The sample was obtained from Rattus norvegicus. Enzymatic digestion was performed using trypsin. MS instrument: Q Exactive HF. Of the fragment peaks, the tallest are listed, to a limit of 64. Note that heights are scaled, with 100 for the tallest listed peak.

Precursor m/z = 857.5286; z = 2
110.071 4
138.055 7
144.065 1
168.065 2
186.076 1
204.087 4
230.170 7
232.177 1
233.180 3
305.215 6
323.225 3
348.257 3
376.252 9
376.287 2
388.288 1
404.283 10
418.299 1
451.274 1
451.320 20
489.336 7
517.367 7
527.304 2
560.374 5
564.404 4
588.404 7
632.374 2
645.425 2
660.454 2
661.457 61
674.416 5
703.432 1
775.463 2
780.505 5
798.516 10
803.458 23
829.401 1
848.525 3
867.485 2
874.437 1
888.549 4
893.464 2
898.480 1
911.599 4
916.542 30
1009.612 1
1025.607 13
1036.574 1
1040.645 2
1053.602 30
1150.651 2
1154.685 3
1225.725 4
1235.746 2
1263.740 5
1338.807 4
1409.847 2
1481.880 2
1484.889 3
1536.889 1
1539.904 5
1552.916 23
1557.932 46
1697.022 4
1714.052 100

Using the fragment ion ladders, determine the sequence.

For precursor m/z 857.5286 and charge 2+: neutral mass 1713.043 Da.

y series, C-terminal end first, starting from the mass of water plus a proton (19.018):
y1 451.320: +432.302 = K(+304.21)
y2 564.404: +113.084 = L/I
y3 661.457: +97.053 = P
y4 798.516: +137.059 = H
y5 911.599: +113.083 = L/I
y6 1040.645: +129.046 = E
y7 1154.685: +114.040 = N
y8 1225.725: +71.040 = A
y9 1338.807: +113.082 = L/I
The last y ion falls 375.24 short of MH+, which corresponds to A with the terminal +304.21

Start at 1.007 (a proton) and follow the b series from the N-terminus:
b1 376.252: +375.245 = A with the terminal +304.21
b2 489.336: +113.084 = L/I
b3 560.374: +71.038 = A
b4 674.416: +114.042 = N
b5 803.458: +129.042 = E
b6 916.542: +113.084 = L/I
b7 1053.602: +137.060 = H
b8 1150.651: +97.049 = P
b9 1263.740: +113.089 = L/I
Step from the final b ion to the whole peptide (MH+ - H2O): 432.30 = K(+304.21)

So the match is [+304.2071]-ALANELHPIK[+304.2071], and its mass works out to 1713.043 Da. These steps cannot tell L from I.

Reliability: 0.99
Interpreted peaks: 110.07 -> imm(H); 305.22 -> cleaved tag; 348.26 -> a1; 376.25 -> b1; 451.32 -> y1; 489.34 -> b2; 527.30 -> b7++; 560.37 -> b3; 564.40 -> y2; 632.37 -> b9++; 661.46 -> y3; 674.42 -> b4; 775.46 -> a5; 780.51 -> y4-H2O; 798.52 -> y4; 803.46 -> b5; 848.53 -> precursor-H2O++; 888.55 -> a6; 911.60 -> y5; 916.54 -> b6; 1025.61 -> a7; 1036.57 -> b7-NH3; 1040.65 -> y6; 1053.60 -> b7; 1150.65 -> b8; 1154.69 -> y7; 1225.73 -> y8; 1235.75 -> a9; 1263.74 -> b9; 1338.81 -> y9; 1714.05 -> precursor